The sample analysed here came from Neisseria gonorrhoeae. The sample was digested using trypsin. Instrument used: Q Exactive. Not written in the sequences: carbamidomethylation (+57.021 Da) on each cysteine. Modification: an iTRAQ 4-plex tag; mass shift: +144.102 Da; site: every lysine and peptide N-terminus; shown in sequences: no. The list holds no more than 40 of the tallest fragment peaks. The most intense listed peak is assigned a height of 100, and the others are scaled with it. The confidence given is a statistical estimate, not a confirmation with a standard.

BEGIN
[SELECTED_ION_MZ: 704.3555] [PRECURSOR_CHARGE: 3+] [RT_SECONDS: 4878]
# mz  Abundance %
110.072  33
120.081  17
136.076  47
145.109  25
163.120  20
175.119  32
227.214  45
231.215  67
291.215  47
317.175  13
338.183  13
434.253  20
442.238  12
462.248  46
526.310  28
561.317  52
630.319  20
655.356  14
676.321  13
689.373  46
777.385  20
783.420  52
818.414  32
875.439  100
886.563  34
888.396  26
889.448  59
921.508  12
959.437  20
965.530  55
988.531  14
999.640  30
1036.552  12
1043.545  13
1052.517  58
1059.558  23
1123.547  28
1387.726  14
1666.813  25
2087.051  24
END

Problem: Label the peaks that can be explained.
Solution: y1 +R at 175.119, y4 +HIT at 526.310, y5 +E at 655.356, y6 +Y at 818.414, y7 +A at 889.448, y8 +Y at 1052.517, y9 +A at 1123.547, b3 +GPY at 462.248, b4 +V at 561.317, b5 +Q at 689.373, b7 +AD at 875.439, b8 +L at 988.531, b9 +A at 1059.558, a3 at 434.253, immonium H at 110.072, immonium Y at 136.076, tag ion at 145.109

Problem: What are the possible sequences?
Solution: GPYVQADLAYAYEHITR (prob. 0.90)

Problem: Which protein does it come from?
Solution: Opacity protein opA52 (opaG, Q04875), residues 8 to 24; the same sequence is also encoded elsewhere (other genes: 6).

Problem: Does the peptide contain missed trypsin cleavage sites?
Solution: No, none.

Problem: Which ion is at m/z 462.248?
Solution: m/z 462.248 corresponds to b3, i.e. the first 3 residues (GPY), charge 1+.